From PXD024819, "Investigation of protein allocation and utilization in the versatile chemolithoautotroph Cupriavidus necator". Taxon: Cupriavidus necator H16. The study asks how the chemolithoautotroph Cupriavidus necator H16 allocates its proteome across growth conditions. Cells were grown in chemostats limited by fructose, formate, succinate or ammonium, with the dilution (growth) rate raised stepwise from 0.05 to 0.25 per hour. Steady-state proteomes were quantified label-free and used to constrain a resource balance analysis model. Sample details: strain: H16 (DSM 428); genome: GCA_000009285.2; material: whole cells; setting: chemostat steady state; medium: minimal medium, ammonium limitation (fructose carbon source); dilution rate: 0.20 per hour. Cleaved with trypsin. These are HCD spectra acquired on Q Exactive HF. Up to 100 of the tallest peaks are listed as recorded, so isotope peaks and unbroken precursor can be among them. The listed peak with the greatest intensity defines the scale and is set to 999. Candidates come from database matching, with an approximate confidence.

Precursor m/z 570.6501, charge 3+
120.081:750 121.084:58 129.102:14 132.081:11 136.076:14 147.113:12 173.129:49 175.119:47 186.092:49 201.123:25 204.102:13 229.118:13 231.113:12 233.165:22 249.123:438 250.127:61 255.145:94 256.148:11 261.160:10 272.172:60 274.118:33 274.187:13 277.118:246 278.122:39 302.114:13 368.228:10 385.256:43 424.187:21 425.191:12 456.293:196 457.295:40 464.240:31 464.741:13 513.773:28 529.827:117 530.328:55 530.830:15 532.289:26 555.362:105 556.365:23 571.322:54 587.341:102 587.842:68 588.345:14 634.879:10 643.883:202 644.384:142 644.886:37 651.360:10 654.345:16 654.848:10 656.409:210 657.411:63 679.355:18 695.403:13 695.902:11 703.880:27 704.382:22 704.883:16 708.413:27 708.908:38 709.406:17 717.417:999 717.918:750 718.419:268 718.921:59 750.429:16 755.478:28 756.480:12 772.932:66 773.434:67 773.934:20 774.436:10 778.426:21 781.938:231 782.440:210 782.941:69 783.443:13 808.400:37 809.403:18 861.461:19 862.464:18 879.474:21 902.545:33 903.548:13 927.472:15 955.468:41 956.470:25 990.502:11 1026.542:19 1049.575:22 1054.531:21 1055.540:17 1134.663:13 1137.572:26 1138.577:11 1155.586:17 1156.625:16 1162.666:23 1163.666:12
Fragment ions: 175.119 (y1) | 272.172 (y2) | 385.256 (y3) | 456.293 (y4) | 555.362 (y5) | 656.409 (y6) | 755.478 (y7) | 902.545 (y8) | 529.827 (y9++) | 587.341 (y10++) | 643.883 (y11++) | 717.417 (y12++) | 781.938 (y13++) | 277.118 (b2) | 424.187 (b3) | 808.400 (b6) | 955.468 (b7) | 1054.531 (b8) | 1155.586 (b9) | 255.145 (y2-NH3) | 368.228 (y3-NH3) | 634.879 (y11-H2O++) | 708.413 (y12-H2O++) | 708.908 (y12-NH3++) | 772.932 (y13-H2O++) | 1137.572 (b9-H2O) | 654.345 (b11-H2O++) | 249.123 (a2) | 927.472 (a7) | 1026.542 (a8) | 173.129 (VT-CO internal) | 201.123 (VT internal) | 229.118 (LD internal) | 233.165 (FL-CO internal) | 261.160 (FL internal) | 532.289 (FLDR internal) | 120.081 (imm(F)) | 121.084 (imm(F) M+1) | 250.127 (a2 M+1) | 256.148 (y2-NH3 M+1) | 278.122 (b2 M+1) | 425.191 (b3 M+1) | 457.295 (y4 M+1) | 530.328 (y9++ M+1) | 530.830 (y9++ M+2) | 556.365 (y5 M+1) | 587.842 (y10++ M+1) | 588.345 (y10++ M+2) | 644.384 (y11++ M+1) | 644.886 (y11++ M+2) | 654.848 (b11-H2O++ M+1) | 657.411 (y6 M+1) | 709.406 (y12-NH3++ M+1) | 717.918 (y12++ M+1) | 718.419 (y12++ M+2) | 718.921 (y12++ M+3) | 756.480 (y7 M+1) | 773.434 (y13-H2O++ M+1) | 773.934 (y13-H2O++ M+2) | 774.436 (y13-H2O++ M+3) | 782.440 (y13++ M+1) | 782.941 (y13++ M+2) | 783.443 (y13++ M+3) | 809.403 (b6 M+1) | 903.548 (y8 M+1) | 956.470 (b7 M+1) | 1055.540 (b8 M+1) | 1138.577 (b9-H2O M+1)
First choice: FEFLDRFVTVALPR
How sure: 99%
Modified residues: none | Matched intensity: 91% | Protein: Large ribosomal subunit protein uL5 (rplE, Q0K631) | Protein positions: 98-111 | Species: Cupriavidus necator | Neutral mass: 1708.928 Da | Termini: one end was not made by the enzyme | Stretches of unproven order: none